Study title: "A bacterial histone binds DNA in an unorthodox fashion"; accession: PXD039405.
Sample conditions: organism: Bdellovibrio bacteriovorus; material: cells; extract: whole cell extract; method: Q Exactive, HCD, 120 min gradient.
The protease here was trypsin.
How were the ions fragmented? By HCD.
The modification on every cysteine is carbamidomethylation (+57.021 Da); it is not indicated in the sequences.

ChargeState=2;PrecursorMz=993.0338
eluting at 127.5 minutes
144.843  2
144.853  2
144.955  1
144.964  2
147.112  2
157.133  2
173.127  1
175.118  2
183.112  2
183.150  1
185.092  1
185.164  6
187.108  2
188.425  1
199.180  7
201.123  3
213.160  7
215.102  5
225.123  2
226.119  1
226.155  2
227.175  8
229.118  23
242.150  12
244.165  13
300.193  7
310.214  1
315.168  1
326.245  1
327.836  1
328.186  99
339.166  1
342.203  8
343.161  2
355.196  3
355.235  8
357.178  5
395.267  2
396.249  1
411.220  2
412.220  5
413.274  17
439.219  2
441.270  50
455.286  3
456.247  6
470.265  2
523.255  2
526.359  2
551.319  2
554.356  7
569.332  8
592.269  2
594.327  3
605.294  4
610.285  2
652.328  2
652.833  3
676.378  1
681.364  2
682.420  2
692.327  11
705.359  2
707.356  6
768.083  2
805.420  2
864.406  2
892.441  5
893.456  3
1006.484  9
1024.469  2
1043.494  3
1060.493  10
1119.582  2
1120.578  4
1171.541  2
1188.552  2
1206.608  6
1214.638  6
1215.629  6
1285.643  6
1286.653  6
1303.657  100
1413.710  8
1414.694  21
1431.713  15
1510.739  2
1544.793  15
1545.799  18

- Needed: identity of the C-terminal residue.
  Lysine, K.

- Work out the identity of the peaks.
  147.112 y1
185.092 PS internal
185.164 VI-CO internal
187.108 DV-CO internal
199.180 II-CO internal
201.123 a2
213.160 VI internal
215.102 DV internal
226.119 QP internal
226.155 y2-H2O
227.175 II internal
229.118 b2
242.150 IQ internal
244.165 y2
300.193 a3
315.168 SLN internal
326.245 VII internal
328.186 b3
355.196 y3-H2O
355.235 IIQ internal
412.220 PSLN internal
413.274 a4
441.270 b4
526.359 a5
554.356 b5
605.294 y5
652.328 y12++
652.833 y12++ M+1
682.420 b6
692.327 y6
707.356 y13-H2O++
805.420 y7
892.441 y8
1006.484 y9
1119.582 y10
1206.608 y11
1285.643 y12-H2O
1286.653 y12-H2O M+1
1303.657 y12
1413.710 y13-H2O
1414.694 y13-NH3
1431.713 y13
1544.793 y14
1545.799 y14 M+1

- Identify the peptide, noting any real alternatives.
  IDVIIQPSLNSLSTMEPK, 99%

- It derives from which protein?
  Hemagglutinin (B9G79_17280, A0A1Z3NCJ6, Bdellovibrio bacteriovorus), residues 70 to 87.